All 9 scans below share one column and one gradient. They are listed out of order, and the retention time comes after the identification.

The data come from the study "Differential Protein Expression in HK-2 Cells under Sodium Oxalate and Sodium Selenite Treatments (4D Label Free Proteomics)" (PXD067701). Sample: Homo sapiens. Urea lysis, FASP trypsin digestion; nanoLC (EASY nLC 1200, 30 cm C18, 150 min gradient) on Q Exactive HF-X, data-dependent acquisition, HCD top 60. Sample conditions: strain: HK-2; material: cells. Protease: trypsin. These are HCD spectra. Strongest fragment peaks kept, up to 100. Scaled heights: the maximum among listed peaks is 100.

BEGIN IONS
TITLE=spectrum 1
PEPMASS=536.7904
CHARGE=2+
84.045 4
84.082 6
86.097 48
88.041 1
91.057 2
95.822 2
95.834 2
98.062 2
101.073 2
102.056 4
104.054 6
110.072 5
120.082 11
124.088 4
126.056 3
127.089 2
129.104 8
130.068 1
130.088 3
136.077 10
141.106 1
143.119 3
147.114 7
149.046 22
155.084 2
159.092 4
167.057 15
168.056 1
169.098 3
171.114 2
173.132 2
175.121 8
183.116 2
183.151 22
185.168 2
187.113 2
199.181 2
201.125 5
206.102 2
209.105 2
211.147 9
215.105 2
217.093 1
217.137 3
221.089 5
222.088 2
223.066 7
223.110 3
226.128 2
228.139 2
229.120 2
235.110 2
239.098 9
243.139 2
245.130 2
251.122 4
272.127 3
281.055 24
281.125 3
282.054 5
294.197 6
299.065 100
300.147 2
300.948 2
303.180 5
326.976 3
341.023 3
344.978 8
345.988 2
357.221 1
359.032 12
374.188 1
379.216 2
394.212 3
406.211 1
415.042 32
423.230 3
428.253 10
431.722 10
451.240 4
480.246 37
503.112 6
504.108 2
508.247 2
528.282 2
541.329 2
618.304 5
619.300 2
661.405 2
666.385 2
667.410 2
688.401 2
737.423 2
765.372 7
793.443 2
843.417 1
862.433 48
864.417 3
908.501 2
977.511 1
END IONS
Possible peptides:
1) LPPFWEQR (98%)
Interpreted peaks: 86.10 immonium L/I | 862.43 y6+ | 480.25 y7++ | 183.15 a2+ | 120.08 immonium F | 431.72 y6++ | 211.15 b2+ | 175.12 y1+ | 765.37 y5+ | 303.18 y2+ | 618.30 y4+ | 84.05 immonium E-H2O | 102.06 immonium E | 159.09 immonium W | 101.07 immonium Q | 528.28 precursor-NH3++ | 374.19 y5-H2O++
Eluted at 54.3 min

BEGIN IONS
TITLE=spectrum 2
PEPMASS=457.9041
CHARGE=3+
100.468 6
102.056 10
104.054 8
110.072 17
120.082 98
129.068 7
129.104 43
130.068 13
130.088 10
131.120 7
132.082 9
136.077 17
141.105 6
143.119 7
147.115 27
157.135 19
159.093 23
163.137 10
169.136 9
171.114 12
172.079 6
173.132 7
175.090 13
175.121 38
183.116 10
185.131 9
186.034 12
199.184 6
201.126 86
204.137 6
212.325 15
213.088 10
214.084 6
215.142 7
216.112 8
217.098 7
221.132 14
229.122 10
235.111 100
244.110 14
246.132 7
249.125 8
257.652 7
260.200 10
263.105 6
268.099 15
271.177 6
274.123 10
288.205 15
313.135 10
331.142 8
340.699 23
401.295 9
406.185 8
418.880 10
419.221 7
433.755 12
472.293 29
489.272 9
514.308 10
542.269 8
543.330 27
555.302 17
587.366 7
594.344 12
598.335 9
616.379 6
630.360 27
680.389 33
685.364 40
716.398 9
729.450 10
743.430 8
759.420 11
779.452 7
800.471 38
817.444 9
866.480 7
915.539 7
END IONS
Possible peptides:
1) DFGWSVHAPSLR (99%)
Interpreted peaks: 235.11 a2+ | 120.08 immonium F | 175.12 y1+ | 680.39 y6+ | 472.29 y4+ | 543.33 y5+ | 159.09 immonium W | 340.70 y6++ | 555.30 y10++ | 110.07 immonium H | 288.21 y2+ | 433.76 y8++ | 313.14 internal GWS-H2O | 331.14 internal GWS | 406.19 b7-H2O++ | 779.45 y7+ | 263.11 b2+ | 271.18 y2-NH3+
Eluted at 61.2 min

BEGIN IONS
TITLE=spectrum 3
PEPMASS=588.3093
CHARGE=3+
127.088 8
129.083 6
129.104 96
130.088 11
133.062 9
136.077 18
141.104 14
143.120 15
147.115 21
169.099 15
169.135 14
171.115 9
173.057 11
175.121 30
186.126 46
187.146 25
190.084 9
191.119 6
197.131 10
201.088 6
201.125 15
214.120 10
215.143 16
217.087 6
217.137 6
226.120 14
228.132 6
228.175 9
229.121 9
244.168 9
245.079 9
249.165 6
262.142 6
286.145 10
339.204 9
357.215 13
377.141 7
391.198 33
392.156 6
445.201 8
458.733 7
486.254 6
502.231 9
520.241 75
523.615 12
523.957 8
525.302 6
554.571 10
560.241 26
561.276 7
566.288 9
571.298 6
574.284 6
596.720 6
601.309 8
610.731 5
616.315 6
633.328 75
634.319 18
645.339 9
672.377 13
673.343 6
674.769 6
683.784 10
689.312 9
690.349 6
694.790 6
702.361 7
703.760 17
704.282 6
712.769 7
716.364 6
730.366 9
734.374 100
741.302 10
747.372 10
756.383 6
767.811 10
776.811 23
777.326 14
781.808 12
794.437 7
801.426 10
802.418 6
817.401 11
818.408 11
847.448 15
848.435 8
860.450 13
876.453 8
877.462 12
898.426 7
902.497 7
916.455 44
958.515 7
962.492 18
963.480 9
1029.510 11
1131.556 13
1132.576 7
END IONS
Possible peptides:
1) VKEPAFEDITLESER (99%)
Interpreted peaks: 734.37 y6+ | 520.24 y4+ | 633.33 y5+ | 916.46 b8+ | 391.20 y3+ | 175.12 y1+ | 560.24 internal PAFED | 962.49 y8+ | 847.45 y7+ | 672.38 b6+ | 357.22 b3+ | 1029.51 b9+ | 801.43 b7+ | 228.18 b2+ | 339.20 b3-H2O+ | 502.23 y4-H2O+ | 730.37 b13++ | 458.73 b8++ | 898.43 b8-H2O+ | 525.30 b5+ | 716.36 y6-H2O+
Eluted at 42.0 min

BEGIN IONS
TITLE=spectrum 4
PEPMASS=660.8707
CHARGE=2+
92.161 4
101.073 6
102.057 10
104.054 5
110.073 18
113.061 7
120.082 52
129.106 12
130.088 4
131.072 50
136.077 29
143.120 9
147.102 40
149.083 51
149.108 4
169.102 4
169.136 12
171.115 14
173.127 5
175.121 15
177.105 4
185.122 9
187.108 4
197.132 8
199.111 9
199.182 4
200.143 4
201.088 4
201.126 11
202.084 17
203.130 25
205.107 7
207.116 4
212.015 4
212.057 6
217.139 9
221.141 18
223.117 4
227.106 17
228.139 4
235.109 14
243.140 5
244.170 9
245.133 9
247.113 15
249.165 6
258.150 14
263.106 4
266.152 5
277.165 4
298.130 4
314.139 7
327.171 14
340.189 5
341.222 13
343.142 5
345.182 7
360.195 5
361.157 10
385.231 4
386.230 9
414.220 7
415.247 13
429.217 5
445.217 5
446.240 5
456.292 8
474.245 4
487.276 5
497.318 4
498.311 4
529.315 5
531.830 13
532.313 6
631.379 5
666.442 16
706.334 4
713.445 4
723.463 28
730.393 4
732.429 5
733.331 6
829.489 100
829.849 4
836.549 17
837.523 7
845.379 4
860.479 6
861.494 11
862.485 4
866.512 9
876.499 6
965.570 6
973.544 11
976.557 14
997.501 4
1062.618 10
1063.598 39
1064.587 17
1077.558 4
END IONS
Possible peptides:
1) SGISFPTTELLR (99%)
Interpreted peaks: 829.49 y7+ | 120.08 immonium F | 1063.60 y9+ | 175.12 y1+ | 976.56 y8+ | 258.15 b3+ | 327.17 b4-H2O+ | 415.25 y7++ | 102.06 immonium E | 345.18 b4+ | 732.43 y6+ | 631.38 y5+ | 474.25 b5-H2O+
Eluted at 88.1 min

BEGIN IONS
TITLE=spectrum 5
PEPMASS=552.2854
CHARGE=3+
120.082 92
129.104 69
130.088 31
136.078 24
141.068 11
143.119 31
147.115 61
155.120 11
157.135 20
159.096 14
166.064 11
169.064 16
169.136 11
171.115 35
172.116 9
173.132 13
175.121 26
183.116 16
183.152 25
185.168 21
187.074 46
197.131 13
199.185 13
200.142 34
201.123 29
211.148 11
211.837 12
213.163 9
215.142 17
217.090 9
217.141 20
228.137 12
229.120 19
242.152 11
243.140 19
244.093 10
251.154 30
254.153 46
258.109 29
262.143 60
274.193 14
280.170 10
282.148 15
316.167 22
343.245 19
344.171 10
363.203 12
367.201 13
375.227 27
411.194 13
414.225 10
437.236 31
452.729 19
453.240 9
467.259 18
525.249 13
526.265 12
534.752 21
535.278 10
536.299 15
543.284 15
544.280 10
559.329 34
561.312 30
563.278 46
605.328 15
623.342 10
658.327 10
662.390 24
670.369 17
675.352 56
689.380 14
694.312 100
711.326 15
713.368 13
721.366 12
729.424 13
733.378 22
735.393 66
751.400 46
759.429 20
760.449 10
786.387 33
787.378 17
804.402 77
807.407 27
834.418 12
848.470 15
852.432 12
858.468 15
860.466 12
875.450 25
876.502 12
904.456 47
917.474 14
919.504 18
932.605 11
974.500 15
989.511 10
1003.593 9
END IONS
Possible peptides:
1) IHWVSQPLMC[+57.0215]EVR (99%)
Interpreted peaks: 694.31 y5+ | 904.46 y7+ | 563.28 y4+ | 751.40 b6+ | 437.24 b3+ | 251.15 b2+ | 807.41 y6+ | 175.12 y1+ | 733.38 b6-H2O+ | 452.73 y7++ | 848.47 b7+ | 536.30 b4+ | 605.33 b5-H2O+ | 274.19 y2+ | 159.10 immonium W | 367.20 b6-H2O++ | 623.34 b5+
Eluted at 50.3 min

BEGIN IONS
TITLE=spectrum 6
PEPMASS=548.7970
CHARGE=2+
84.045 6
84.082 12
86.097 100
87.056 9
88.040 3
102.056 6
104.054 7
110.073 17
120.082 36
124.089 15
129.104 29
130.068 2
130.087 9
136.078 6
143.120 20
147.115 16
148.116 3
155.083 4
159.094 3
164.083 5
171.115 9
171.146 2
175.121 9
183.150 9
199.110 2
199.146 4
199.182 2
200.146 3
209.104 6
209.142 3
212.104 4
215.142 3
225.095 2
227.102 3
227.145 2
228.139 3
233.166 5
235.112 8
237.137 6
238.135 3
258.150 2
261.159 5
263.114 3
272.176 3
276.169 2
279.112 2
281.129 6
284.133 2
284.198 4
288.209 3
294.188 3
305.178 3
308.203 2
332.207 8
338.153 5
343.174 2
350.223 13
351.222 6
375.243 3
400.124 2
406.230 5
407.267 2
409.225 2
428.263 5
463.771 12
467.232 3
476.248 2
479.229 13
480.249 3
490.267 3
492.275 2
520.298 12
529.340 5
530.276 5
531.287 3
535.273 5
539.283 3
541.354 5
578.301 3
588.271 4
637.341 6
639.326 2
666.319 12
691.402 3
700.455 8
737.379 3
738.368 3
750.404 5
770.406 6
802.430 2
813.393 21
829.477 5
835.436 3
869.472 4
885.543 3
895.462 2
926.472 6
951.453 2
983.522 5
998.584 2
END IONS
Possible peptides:
1) GLIFMETSAK (99%)
Interpreted peaks: 86.10 immonium L/I | 120.08 immonium F | 129.10 y1-H2O+ | 813.39 y7+ | 143.12 a2+ | 147.12 y1+ | 84.08 immonium K-NH3 | 666.32 y6+ | 171.12 b2+ | 130.09 y1-NH3+ | 104.05 immonium M | 84.05 immonium E-H2O | 102.06 immonium E | 926.47 y8+ | 406.23 y4+ | 535.27 y5+ | 284.20 b3+ | 305.18 y3+
Eluted at 53.6 min

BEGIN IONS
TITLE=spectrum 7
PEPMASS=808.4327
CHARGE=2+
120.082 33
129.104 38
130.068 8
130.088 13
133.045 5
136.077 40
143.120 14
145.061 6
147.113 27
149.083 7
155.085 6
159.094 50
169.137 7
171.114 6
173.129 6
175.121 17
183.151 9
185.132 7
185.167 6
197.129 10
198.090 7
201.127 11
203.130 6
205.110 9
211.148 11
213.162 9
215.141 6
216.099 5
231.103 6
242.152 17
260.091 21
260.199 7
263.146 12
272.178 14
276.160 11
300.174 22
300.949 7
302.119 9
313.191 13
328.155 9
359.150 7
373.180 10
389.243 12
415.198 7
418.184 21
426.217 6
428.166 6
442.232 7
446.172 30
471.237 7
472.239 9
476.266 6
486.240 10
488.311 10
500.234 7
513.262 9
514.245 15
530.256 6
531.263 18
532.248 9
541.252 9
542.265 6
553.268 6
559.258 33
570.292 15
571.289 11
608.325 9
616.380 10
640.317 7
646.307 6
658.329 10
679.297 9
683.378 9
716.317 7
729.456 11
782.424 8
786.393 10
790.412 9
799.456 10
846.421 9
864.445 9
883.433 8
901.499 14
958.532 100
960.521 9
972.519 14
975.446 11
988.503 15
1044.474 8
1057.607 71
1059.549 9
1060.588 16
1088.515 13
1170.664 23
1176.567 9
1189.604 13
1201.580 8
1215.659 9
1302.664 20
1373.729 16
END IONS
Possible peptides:
1) SGDWLVGGDLQVLEK (99%)
Interpreted peaks: 958.53 y9+ | 1057.61 y10+ | 159.09 immonium W | 129.10 y1-H2O+ | 559.26 b5+ | 446.17 b4+ | 147.11 y1+ | 1170.66 y11+ | 260.09 b3+ | 531.26 a5+ | 901.50 y8+ | 130.09 y1-NH3+ | 389.24 y3+ | 729.46 y6+ | 276.16 y2+ | 488.31 y4+ | 658.33 b6+ | 616.38 y5+ | 541.25 b5-H2O+ | 640.32 b6-H2O+ | 428.17 b4-H2O+ | 145.06 b2+
Eluted at 99.7 min

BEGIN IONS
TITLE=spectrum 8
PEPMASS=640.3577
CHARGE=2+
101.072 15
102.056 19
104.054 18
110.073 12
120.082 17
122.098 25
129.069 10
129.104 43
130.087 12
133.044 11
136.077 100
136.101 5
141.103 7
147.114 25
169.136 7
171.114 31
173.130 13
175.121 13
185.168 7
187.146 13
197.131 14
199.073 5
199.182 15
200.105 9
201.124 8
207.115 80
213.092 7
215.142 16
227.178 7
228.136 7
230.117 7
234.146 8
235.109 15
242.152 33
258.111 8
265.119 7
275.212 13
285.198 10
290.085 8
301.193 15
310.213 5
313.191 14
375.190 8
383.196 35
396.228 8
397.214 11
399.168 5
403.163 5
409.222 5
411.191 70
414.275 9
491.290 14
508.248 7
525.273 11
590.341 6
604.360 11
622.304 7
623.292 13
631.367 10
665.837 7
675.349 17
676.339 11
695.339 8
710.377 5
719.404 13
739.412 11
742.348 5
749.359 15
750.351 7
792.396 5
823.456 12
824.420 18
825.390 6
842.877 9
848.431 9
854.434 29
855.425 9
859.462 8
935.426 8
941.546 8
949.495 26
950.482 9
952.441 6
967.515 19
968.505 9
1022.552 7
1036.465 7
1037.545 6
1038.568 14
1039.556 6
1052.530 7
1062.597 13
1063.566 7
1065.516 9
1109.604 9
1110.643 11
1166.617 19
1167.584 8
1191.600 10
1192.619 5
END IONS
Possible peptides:
1) IGAALDTIQYSK (99%)
Interpreted peaks: 136.08 immonium Y | 129.10 y1-H2O+ | 242.15 b3+ | 171.11 b2+ | 854.43 y7+ | 949.50 y8-H2O+ | 147.11 y1+ | 1166.62 y11+ | 967.52 y8+ | 101.07 immonium Q | 313.19 b4+ | 1038.57 y9+ | 130.09 y1-NH3+ | 525.27 y4+ | 739.41 y6+ | 397.21 y3+ | 950.48 y8-NH3+ | 1109.60 y10+ | 200.11 internal GAA | 234.15 y2+ | 508.25 y4-NH3+
Eluted at 33.2 min

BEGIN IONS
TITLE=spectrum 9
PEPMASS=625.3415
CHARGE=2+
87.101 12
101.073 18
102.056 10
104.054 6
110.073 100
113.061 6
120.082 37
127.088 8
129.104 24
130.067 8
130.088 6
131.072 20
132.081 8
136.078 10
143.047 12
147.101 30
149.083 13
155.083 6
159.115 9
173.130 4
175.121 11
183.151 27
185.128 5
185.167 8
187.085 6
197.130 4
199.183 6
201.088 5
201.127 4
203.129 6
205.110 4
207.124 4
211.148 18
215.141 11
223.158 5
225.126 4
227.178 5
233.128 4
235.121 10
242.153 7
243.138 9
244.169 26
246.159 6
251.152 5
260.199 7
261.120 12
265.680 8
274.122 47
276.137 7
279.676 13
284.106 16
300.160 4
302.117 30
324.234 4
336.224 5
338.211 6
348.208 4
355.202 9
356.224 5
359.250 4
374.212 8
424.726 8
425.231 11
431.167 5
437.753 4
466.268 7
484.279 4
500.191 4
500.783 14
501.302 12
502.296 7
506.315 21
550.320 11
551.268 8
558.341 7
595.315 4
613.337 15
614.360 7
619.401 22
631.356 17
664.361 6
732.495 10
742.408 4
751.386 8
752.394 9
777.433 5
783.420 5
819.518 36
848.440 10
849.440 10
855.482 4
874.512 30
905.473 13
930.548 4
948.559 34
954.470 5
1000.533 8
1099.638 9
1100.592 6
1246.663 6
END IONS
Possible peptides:
1) DWESLIFLAR (99%)
Interpreted peaks: 274.12 a2+ | 120.08 immonium F | 819.52 y7+ | 948.56 y8+ | 302.12 b2+ | 619.40 y5+ | 506.32 y4+ | 284.11 b2-H2O+ | 175.12 y1+ | 102.06 immonium E | 466.27 y8-NH3++ | 246.16 y2+ | 930.55 y8-H2O+
Eluted at 139.3 min